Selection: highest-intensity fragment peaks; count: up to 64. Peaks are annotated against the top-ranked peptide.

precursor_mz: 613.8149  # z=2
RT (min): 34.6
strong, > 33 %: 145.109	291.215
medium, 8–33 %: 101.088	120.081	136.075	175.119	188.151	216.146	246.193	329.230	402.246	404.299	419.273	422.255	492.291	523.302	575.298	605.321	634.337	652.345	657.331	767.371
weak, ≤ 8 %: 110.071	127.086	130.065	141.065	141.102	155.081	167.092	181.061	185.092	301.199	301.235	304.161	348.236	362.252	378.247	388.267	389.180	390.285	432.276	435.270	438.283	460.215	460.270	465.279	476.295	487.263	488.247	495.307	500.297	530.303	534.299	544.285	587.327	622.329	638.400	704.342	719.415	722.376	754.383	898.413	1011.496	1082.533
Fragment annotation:
- 291.215: y1 +K(+144.10)
- 422.255: y2 +M
- 523.302: y3 +T
- 652.345: y4 +E
- 767.371: y5 +D
- 898.413: y6 +M
- 1011.496: y7 +L
- 216.146: b1 +(+144.10)-A
- 329.230: b2 +L
- 460.270: b3 +M
- 575.298: b4 +D
- 704.342: b5 +E
- 634.337: y4-H2O
- 188.151: a1
- 301.235: a2
- 432.276: a3
- 145.109: intact tag
First choice: (+144.10)-ALMDETMK(+144.10)
Probability: 90%
Other contenders: -
Modifications: an iTRAQ 4-plex tag on the N-terminus and an iTRAQ 4-plex tag on K8 | Formula: C46[13C]6H91N11[15N]2O16S2 | Backbone bonds with an ion: 7 of 7 | From protein: Apolipoprotein E (APOE, P02649) | Protein's organism: Homo sapiens | Precursor neutral mass: 1225.615 Da | Order not shown by the fragments: none

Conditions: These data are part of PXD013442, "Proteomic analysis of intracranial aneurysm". Source organism: Homo sapiens. Sample details: material: brain vessel tissue; groups in itraq mix: control and three intracranial aneurysm subgroups (pooled). Protease used: trypsin. Precursors were fragmented using HCD; instrument: LTQ Orbitrap.